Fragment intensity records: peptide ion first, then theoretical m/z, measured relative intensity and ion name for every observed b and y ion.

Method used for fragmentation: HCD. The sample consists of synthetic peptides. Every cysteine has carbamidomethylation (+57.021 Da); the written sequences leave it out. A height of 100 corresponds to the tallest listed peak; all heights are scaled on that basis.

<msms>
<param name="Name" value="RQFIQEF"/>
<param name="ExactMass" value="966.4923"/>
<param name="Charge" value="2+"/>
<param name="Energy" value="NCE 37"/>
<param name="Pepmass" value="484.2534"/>
<mz>166.086 285.167 295.129 337.193 432.235 545.319 673.378 802.421</mz>
<rel>100 16 2 2 62 63 44 20</rel>
<label>"y1" "b2" "y2" "b5++" "b3" "b4" "b5" "b6"</label>
</msms>

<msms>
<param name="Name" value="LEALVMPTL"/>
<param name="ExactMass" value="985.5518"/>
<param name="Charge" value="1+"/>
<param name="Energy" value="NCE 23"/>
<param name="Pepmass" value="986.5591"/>
<mz>233.150 314.171 330.202 427.255 461.243 526.324 560.311 657.364 673.395 744.432 754.417 855.464</mz>
<rel>2 9 36 13 63 46 6 100 3 2 4 6</rel>
<label>"y2" "b3" "y3" "b4" "y4" "b5" "y5" "b6" "y6" "y7" "b7" "b8"</label>
</msms>

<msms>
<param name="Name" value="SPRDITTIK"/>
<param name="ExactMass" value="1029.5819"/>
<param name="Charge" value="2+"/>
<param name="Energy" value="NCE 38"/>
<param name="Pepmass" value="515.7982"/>
<mz>147.113 260.197 341.193 456.220 569.304 670.352 771.400 884.484</mz>
<rel>80 26 14 22 17 28 100 15</rel>
<label>"y1" "y2" "b3" "b4" "b5" "b6" "b7" "b8"</label>
</msms>

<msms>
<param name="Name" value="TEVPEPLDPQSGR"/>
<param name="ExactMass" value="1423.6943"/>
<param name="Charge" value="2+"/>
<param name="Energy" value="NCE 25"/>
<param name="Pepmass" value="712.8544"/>
<mz>231.098 330.166 427.219 435.227 544.284 548.275 556.261 597.809 659.311 869.448 998.490 1095.543 1194.611</mz>
<rel>37 19 2 19 16 100 4 23 3 33 2 54 2</rel>
<label>"b2" "b3" "b4" "y8++" "y5" "y10++" "b5" "y11++" "y6" "y8" "y9" "y10" "y11"</label>
</msms>

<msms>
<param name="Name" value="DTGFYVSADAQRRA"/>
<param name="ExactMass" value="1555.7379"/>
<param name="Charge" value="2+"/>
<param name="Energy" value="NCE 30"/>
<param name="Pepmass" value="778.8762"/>
<mz>421.172 584.235 601.353 670.839 683.304 721.363 734.352</mz>
<rel>10 10 33 5 10 100 10</rel>
<label>"b4" "b5" "y5" "y12++" "b6" "y13++" "b13++"</label>
</msms>

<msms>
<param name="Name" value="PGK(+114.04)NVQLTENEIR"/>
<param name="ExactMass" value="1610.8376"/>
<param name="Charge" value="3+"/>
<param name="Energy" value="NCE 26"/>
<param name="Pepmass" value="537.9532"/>
<mz>175.119 288.203 305.669 369.698 381.193 417.246 426.240 437.735 476.764 511.262 531.289 610.331 660.331 662.828 738.389 761.379 851.473 874.463 1002.521</mz>
<rel>6 10 11 33 12 8 16 6 10 9 32 23 47 4 43 100 13 69 7</rel>
<label>"y1" "y2" "b5++" "b6++" "y6++" "y3" "b7++" "y7++" "b8++" "b4" "y4" "b5" "y5" "b11++" "b6" "y6" "b7" "y7" "y8"</label>
</msms>

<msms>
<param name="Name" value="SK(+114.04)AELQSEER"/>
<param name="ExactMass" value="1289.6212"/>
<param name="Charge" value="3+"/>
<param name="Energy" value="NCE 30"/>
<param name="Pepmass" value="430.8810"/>
<mz>175.119 260.622 304.162 330.177 381.193 401.214 433.204 520.236 530.257 643.341 648.295 761.379</mz>
<rel>28 5 20 7 4 8 14 100 34 26 16 5</rel>
<label>"y1" "y4++" "y2" "b2" "y6++" "b3" "y3" "y4" "b4" "b5" "y5" "y6"</label>
</msms>

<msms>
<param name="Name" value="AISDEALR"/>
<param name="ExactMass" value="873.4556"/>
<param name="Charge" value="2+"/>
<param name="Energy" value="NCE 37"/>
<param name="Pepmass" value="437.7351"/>
<mz>175.119 185.128 288.203 359.240 488.283 603.310 690.342 803.426</mz>
<rel>33 19 5 20 51 13 100 2</rel>
<label>"y1" "b2" "y2" "y3" "y4" "y5" "y6" "y7"</label>
</msms>

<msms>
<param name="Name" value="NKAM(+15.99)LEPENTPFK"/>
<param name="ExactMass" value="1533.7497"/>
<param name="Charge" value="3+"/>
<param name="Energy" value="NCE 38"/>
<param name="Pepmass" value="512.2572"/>
<mz>147.113 231.112 294.181 314.182 391.234 416.714 461.218 492.282 574.302 606.325 703.344 735.367 832.420 961.463</mz>
<rel>18 8 16 40 79 22 65 18 47 23 11 23 100 1</rel>
<label>"y1" "b4++" "y2" "b3" "y3" "y7++" "b4" "y4" "b5" "y5" "b6" "y6" "y7" "y8"</label>
</msms>